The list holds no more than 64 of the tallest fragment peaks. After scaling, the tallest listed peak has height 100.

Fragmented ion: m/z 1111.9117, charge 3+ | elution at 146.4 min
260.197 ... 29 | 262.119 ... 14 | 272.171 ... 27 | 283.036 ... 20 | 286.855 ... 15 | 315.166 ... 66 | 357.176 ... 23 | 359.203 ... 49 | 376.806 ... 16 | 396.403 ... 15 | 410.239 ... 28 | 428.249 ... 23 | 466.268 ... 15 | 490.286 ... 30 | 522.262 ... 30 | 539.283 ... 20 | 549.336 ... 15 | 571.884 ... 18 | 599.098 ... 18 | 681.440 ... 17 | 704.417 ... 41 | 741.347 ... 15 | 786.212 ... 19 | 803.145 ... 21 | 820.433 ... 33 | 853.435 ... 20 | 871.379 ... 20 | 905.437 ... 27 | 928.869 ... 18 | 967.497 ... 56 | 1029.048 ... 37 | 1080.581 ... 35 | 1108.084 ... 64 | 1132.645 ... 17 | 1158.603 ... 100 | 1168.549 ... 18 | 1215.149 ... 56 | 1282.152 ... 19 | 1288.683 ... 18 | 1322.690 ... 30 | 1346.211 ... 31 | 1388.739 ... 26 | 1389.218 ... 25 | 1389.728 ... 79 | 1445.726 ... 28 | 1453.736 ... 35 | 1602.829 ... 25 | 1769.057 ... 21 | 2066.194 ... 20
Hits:
* SLNLESNFITGTGVQAVVDALRDNDTLTEIK | 0.90
PTMs: none
Formula: C143H237N39O52
Precursor error: +1.0 ppm
Matched intensity: 54%
From protein: Tropomodulin 2 (TMOD3, A0A671XXZ7)
Protein positions: 254-284
Observed mass: 3332.713 Da
Residues whose order the peaks leave open: S1-N3, S6-N7, G11-T12, G13-V17, V18-D19, A20-D25, T26-L27, T28-E29, I30-K31
Peaks accounted for:
260.197,y2
490.286,y4
704.417,y6
1388.739,y12
1602.829,y14
1029.048,y19 2+
1108.084,y21 2+
1158.603,y22 2+
1215.149,y23 2+
1288.683,y24 2+
1389.218,y26 2+
1453.736,y27 2+
315.166,b3
428.249,b4
905.437,b8
410.239,b4-H2O
539.283,b5-H2O
741.347,b7-NH3
262.119,internal NF
357.176,internal NLE
1389.728,y26 2+ isotope

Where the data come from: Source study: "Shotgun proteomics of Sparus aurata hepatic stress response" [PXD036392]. The sample derives from Sparus aurata. Conditions of this sample: material: liver; trial: overcrowding; time: 54 days. Proteins were subjected to digestion with trypsin. Acquired on Q Exactive.